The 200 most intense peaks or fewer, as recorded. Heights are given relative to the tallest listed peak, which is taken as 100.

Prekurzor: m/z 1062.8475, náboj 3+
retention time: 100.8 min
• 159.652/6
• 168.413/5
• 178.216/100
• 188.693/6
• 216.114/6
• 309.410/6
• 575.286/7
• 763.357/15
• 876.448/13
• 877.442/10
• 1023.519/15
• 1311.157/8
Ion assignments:
575.29,y5
763.36,y7
876.45,y8
1023.52,y9
Top candidate: VTK[+114.0429]GAFGDMLDTPDPYVELFISTTPDSR
Confidence in the match: 60%
Other contenders: anything else (40%)
Precursor neutral mass: 3185.521 Da

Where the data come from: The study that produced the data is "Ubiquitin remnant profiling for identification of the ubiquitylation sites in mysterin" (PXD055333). Sample source (organism): Homo sapiens. Recorded for this sample: strain: HEK293T; material: cells; genotype: mysterin RING finger mutant (H4014N) overexpression; extract: K-ε-GG ubiquitin remnant peptide enrichment. Enzyme: trypsin. Setup: Orbitrap Fusion Lumos, HCD.